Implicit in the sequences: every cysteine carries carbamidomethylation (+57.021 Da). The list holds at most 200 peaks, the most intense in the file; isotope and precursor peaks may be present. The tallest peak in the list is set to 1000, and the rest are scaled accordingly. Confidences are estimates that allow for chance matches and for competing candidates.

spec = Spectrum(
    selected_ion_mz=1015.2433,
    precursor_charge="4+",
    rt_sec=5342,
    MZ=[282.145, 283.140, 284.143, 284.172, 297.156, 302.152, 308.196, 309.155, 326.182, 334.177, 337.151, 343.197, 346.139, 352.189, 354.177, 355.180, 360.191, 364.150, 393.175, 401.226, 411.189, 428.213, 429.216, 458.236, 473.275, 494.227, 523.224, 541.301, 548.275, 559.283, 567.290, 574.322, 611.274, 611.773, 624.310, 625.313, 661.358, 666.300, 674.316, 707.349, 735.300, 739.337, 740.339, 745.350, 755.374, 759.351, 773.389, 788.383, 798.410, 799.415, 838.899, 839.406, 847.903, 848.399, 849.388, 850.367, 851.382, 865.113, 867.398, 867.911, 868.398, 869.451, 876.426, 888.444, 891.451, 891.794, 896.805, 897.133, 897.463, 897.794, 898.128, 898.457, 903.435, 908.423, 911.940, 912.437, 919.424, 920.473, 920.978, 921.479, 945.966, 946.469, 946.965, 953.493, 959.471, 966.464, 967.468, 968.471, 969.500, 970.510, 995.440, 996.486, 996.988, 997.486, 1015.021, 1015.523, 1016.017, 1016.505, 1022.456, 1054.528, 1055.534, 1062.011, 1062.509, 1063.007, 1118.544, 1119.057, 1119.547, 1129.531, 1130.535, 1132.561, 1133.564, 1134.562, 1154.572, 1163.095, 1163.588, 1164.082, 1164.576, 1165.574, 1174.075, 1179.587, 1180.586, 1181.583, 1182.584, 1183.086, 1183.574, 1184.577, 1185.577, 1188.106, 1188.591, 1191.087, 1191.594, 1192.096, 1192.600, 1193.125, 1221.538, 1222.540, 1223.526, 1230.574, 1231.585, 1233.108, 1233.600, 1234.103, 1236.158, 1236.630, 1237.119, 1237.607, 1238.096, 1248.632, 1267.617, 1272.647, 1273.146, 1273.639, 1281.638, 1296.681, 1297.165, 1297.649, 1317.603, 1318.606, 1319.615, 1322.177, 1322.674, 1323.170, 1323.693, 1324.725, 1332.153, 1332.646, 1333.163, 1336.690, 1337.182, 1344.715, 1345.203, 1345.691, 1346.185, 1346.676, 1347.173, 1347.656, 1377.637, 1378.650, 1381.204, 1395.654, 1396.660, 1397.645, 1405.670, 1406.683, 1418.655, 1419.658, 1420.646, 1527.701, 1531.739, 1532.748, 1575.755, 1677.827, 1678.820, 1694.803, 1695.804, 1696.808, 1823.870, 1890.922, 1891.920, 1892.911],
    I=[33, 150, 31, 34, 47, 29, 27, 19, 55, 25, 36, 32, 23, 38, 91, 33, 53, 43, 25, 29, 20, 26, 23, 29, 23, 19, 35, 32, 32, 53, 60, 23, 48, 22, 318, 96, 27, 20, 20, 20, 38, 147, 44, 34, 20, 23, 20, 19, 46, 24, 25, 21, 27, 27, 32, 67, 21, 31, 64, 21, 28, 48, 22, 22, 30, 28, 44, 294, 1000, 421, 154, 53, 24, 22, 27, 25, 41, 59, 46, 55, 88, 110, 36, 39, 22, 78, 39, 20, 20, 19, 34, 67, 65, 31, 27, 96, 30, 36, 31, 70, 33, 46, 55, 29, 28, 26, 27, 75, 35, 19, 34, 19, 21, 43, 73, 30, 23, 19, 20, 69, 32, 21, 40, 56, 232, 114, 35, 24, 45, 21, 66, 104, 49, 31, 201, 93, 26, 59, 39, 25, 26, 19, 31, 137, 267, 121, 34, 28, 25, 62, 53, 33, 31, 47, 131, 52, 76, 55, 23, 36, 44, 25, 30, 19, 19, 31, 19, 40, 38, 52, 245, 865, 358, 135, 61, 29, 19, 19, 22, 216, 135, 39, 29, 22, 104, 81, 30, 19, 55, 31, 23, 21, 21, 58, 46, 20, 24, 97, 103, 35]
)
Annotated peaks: 284.172: y2 +HK, 567.290: y5 +PGE, 624.310: y6 +G, 739.337: y7 +D, 867.398: y8 +Q, 966.464: y9 +V, 1129.531: y10 +Y, 1230.574: y11 +T, 1317.603: y12 +S, 1418.655: y13 +T, 1531.739: y14 +L, 1890.922: y17 +PVY, 945.966: y17(2+), 996.486: y18(2+) +T, 1062.011: y19(2+) +M, 1118.544: y20(2+) +I, 1233.108: y23(2+) +TGA, 1332.153: y25(2+) +PT, 888.444: y25(3+), 364.150: b3 +FDT, 548.275: b5 +LA, 661.358: b6 +I, 798.410: b7 +H, 869.451: b8 +A, 1054.528: b10 +GQ, 1183.574: b11 +E, 1395.654: b13 +PD, 1694.803: b16 +PTT, 847.903: b16(2+), 911.940: b18(2+) +GA, 1182.584: b23(2+), 849.388: y8-H2O, 850.367: y8-NH3, 346.139: b3-H2O, 1377.637: b13-H2O, 1575.755: b15-H2O, 788.383: b15-H2O(2+), 838.899: b16-H2O(2+), 867.911: b17-NH3(2+), 959.471: b19-H2O(2+), 1174.075: b23-NH3(2+), 343.197: internal-TGAI, 360.191: internal-PVY, 411.189: internal-PDPT, 428.213: internal-PTTGA, 429.216: internal-MTPV, 473.275: internal-PVYL, 541.301: internal-PTTGAI, 574.322: internal-PVYLT, 625.313: y6 M+1, 740.339: y7 M+1, 799.415: b7 M+1, 839.406: b16-H2O(2+) M+1, 848.399: b16(2+) M+1, 868.398: y8 M+1, 912.437: b18(2+) M+1, 946.469: y17(2+) M+1, 946.965: y17(2+) M+2, 967.468: y9 M+1, 968.471: y9 M+2, 996.988: y18(2+) M+1, 997.486: y18(2+) M+2, 1055.534: b10 M+1, 1062.509: y19(2+) M+1, 1063.007: y19(2+) M+2, 1130.535: y10 M+1, 1183.086: b23(2+) M+1, 1184.577: b11 M+1, 1185.577: b11 M+2, 1231.585: y11 M+1, 1233.600: y23(2+) M+1, 1234.103: y23(2+) M+2, 1318.606: y12 M+1, 1319.615: y12 M+2, 1332.646: y25(2+) M+1, 1378.650: b13-H2O M+1, 1396.660: b13 M+1, 1419.658: y13 M+1, 1532.748: y14 M+1, 1695.804: b16 M+1, 1696.808: b16 M+2, 1891.920: y17 M+1, 1892.911: y17 M+2
Candidates, best first:
1. FDTLAIHAGQEPDPTTGAIMTPVYLTSTYVQDGPGEHK, probability 99%
Modified residues: none
Chemical formula: C180H273N45O60S
Monoisotopic mass: 4056.9415 Da
Mass error: +0.6 ppm
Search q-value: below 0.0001
Precursor neutral mass: 4056.944 Da
Order taken from the database: F1-T3, L4-A5, G9-Q10, P12-D13, P14-T15, G17-A18, P22-V23, P34-E36, H37-K38

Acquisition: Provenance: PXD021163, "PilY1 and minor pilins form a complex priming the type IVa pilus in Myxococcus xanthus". This one is from Myxococcus xanthus DK 1622. For digestion, trypsin was used. Instrument used: Q Exactive.